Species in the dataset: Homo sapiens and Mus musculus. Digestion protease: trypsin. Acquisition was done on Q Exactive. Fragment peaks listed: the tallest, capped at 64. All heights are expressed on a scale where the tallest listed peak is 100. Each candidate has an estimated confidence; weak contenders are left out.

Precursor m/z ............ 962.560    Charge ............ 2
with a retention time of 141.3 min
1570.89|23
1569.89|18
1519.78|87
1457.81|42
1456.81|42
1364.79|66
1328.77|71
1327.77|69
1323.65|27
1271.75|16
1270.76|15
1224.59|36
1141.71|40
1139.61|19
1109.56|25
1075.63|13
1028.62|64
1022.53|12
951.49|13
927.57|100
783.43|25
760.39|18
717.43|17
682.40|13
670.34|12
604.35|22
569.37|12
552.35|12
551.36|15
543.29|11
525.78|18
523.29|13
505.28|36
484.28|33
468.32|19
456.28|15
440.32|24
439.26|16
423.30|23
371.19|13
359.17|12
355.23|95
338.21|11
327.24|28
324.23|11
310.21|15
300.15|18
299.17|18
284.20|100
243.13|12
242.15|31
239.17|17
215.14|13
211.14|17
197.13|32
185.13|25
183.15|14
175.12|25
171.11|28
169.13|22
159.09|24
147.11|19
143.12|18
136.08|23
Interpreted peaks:
m/z 147.11: y1
m/z 505.28: y4
m/z 604.35: y5
m/z 717.43: y6
m/z 927.57: y8
m/z 1028.62: y9
m/z 1141.71: y10
m/z 1327.77: y12
m/z 1456.81: y13
m/z 1569.89: y14
m/z 171.11: b2
m/z 284.20: b3
m/z 355.23: b4
m/z 468.32: b5
m/z 783.43: b8
m/z 143.12: a2
m/z 327.24: a4
m/z 440.32: a5
m/z 183.15: internal PI-CO
m/z 185.13: internal LA
m/z 197.13: internal LT-H2O
m/z 211.14: internal PI
m/z 215.14: internal LT
m/z 243.13: internal LE
m/z 300.15: internal LEG
m/z 324.23: internal PIL
m/z 371.19: internal ALEG
m/z 423.30: internal PILV
m/z 551.36: internal PILVQ
m/z 682.40: internal PILVQM
m/z 1328.77: y12 13C
m/z 1457.81: y13 13C
m/z 1570.89: y14 13C
Putative IDs:
  GLLALEGELTPILVQMVK 99%
Mods: none
Chemical formula: C88H154N20O25S
Calculated monoisotopic mass: 1923.1115 Da
Share of listed intensity explained: 62%
Bond coverage: 12 of 17
Order not shown by the fragments: G1-L2, G7-E8, P11-I12, Q15-V17